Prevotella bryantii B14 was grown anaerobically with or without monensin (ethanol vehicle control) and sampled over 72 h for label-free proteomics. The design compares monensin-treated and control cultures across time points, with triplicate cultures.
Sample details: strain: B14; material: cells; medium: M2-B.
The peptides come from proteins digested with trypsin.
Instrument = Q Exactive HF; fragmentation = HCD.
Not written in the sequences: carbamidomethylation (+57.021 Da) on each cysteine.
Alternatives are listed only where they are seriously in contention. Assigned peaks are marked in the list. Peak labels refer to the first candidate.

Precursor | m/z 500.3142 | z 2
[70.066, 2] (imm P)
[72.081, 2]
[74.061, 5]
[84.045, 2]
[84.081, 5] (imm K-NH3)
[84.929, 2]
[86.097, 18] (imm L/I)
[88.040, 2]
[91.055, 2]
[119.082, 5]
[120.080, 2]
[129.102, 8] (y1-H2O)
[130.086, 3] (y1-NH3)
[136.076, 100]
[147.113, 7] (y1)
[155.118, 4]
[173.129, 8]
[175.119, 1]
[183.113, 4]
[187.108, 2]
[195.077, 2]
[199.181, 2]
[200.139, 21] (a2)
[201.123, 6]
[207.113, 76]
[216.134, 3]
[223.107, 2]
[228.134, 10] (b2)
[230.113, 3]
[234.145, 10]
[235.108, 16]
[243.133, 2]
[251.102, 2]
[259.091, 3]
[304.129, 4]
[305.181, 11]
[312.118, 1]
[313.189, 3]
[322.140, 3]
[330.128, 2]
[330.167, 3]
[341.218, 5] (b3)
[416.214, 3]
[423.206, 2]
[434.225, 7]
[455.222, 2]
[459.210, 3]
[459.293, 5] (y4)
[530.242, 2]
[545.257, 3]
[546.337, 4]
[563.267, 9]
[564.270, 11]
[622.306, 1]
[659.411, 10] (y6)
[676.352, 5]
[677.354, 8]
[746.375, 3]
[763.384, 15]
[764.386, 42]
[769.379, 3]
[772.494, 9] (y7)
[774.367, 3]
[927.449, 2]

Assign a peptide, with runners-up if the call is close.
#1 NLIISPSKK 0.90

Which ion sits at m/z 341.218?
m/z 341.218 is due to b3, that is, the first 3 residues (NLI), charge 1+.

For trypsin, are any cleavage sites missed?
1: after K8.